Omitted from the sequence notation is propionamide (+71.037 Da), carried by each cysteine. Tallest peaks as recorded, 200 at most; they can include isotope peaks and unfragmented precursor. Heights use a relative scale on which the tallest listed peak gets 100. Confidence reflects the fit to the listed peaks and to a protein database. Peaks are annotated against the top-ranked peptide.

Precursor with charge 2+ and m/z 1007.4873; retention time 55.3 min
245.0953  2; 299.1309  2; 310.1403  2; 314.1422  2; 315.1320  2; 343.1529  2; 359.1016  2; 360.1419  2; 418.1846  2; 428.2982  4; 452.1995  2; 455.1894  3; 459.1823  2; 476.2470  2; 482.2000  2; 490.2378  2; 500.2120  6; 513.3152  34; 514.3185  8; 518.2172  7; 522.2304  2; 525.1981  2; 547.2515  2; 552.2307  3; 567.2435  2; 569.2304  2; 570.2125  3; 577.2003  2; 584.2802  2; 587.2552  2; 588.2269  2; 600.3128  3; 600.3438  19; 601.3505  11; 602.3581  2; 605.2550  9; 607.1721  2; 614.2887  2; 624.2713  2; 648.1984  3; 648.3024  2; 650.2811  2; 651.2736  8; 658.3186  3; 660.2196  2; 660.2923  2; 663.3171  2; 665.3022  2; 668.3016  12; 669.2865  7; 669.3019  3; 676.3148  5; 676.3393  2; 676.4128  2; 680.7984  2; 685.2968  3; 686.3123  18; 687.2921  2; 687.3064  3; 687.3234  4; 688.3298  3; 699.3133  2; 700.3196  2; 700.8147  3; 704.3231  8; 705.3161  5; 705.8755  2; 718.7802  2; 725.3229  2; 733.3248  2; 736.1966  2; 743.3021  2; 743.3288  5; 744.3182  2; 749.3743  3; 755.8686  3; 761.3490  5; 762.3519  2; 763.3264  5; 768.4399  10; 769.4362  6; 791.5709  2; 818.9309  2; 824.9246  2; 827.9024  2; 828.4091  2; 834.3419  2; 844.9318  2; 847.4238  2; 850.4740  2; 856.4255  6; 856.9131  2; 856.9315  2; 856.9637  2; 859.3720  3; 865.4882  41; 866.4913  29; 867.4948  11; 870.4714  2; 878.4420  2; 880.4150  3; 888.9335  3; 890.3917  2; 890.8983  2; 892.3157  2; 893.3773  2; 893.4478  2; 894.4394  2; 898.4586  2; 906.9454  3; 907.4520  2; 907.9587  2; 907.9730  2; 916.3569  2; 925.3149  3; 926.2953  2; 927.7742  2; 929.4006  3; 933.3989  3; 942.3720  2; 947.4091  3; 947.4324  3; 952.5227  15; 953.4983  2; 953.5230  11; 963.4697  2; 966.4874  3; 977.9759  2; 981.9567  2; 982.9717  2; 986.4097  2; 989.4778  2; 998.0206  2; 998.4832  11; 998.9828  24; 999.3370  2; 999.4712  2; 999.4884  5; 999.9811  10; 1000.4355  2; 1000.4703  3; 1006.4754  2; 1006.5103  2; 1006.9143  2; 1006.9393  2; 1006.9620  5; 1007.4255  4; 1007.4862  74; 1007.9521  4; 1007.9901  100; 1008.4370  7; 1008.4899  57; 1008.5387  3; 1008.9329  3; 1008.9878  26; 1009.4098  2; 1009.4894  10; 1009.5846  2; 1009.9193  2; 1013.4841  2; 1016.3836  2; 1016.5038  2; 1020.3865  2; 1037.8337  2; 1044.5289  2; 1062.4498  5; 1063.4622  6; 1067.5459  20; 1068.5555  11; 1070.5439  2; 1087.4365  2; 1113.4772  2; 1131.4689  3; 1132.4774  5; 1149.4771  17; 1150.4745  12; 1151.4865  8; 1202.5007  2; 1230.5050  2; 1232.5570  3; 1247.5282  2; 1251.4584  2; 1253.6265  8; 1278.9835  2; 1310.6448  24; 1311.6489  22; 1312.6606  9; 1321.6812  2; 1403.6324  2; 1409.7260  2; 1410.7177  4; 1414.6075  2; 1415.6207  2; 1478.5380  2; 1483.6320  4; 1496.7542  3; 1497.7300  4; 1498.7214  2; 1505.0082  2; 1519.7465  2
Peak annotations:
b6-H2O 500.2120
y4 513.3152
y4 isotope 514.3185
b6 518.2172
b7-NH3 588.2269
y5 600.3438
y5 isotope 601.3505
y5 2nd isotope 602.3581
b7 605.2550
b8-H2O 686.3123
b8-NH3 687.2921
b8 704.3231
b9-H2O 743.3288
b9-NH3 744.3182
b9 761.3490
b9 isotope 762.3519
y7 768.4399
y7 isotope 769.4362
y16++ 827.9024
y16++ isotope 828.4091
y17-H2O++ 847.4238
y17++ 856.4255
y17++ isotope 856.9315
y8 865.4882
y8 isotope 866.4913
y8 2nd isotope 867.4948
y18++ 906.9454
y18++ isotope 907.4520
y18++ 2nd isotope 907.9587
b10-H2O 929.4006
b10 947.4324
y9 952.5227
y9 isotope 953.5230
precursor-H2O++ 998.4832
precursor-NH3++ 998.9828
precursor-NH3++ isotope 999.4884
precursor-NH3++ 2nd isotope 999.9811
precursor++ 1007.4862
precursor++ isotope 1007.9901
precursor++ 2nd isotope 1008.4899
precursor++ 3rd isotope 1008.9878
b11 1062.4498
b11 isotope 1063.4622
y10 1067.5459
y10 isotope 1068.5555
b12-H2O 1131.4689
b12-NH3 1132.4774
b12 1149.4771
b12 isotope 1150.4745
b12 2nd isotope 1151.4865
y11 1253.6265
y12 1310.6448
y12 isotope 1311.6489
y12 2nd isotope 1312.6606
y13 1409.7260
b15 1414.6075
b15 isotope 1415.6207
b16-H2O 1483.6320
y14 1496.7542
Shortlist:
1. NSTGGTSVGWDSPPASPLQR (prob. 99%)
Modifications: none
Theoretical neutral mass: 2012.9552 Da
Mass error: +2.4 ppm
Intensity explained: 68%
Bond coverage: 13 of 19
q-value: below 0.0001
Species: Homo sapiens
Order taken from the database: N1-S2, G5-T6, P14-A15, P17-R20

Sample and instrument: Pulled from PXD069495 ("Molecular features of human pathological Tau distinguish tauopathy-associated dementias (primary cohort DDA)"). Source species: Homo sapiens. Sample details: material: cerebral cortex; clinical group: Alzheimer disease; extract: sarkosyl-insoluble fraction. Protease: trypsin. For these measurements the instrument was timsTOF Pro.